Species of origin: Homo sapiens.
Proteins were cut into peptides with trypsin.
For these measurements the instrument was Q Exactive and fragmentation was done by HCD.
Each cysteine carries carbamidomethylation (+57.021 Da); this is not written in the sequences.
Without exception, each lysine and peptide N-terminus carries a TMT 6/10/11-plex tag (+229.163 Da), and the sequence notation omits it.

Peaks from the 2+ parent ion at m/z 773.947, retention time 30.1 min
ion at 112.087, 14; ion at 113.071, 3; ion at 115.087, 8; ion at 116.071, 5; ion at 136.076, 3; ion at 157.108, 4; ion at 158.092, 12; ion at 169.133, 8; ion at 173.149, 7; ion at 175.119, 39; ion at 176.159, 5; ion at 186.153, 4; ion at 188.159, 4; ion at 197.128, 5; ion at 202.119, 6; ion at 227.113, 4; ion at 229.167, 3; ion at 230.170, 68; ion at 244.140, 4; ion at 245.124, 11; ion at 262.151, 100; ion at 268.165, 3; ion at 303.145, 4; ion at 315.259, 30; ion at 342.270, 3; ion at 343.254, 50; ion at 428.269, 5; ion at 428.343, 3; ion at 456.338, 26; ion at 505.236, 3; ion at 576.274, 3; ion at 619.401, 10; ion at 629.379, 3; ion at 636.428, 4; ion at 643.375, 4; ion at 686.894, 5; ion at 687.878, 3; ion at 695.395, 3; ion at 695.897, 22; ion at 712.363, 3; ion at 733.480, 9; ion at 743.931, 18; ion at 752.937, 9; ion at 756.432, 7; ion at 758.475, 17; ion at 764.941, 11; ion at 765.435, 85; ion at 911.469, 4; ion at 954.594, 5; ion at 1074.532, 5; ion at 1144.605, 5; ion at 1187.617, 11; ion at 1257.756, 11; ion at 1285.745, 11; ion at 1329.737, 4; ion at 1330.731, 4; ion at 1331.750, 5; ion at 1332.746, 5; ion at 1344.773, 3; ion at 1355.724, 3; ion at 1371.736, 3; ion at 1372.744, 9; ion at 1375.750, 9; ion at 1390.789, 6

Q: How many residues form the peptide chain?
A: Peptide length = 12 residues.

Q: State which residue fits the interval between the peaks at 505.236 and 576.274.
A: Between the peaks lies a gap of 71.038, matching alanine (A), for which the residue mass is 71.037.

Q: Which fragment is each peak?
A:
| m/z | ion |
|---|---|
| 175.119 | y1 |
| 262.151 | y2 |
| 505.236 | y5 |
| 576.274 | y6 |
| 343.254 | b1 |
| 456.338 | b2 |
| 619.401 | b3 |
| 1285.745 | b10 |
| 643.375 | b10^2 |
| 686.894 | b11^2 |
| 157.108 | y1-H2O |
| 158.092 | y1-NH3 |
| 244.140 | y2-H2O |
| 245.124 | y2-NH3 |
| 911.469 | y9-NH3 |
| 1074.532 | y10-NH3 |
| 1187.617 | y11-NH3 |
| 758.475 | b4-NH3 |
| 954.594 | b6-NH3 |
| 315.259 | a1 |
| 428.343 | a2 |
| 1257.756 | a10 |
| 764.941 | precursor-H2O^2 |
| 765.435 | precursor-NH3^2 |
| 169.133 | PV-CO internal |
| 197.128 | PV internal |
| 268.165 | PVA internal |
| 112.087 | imm R-NH3 |
| 136.076 | imm Y |
| 230.170 | intact tag |

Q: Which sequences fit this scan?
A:
1) IIYRPVAGGESR (99%)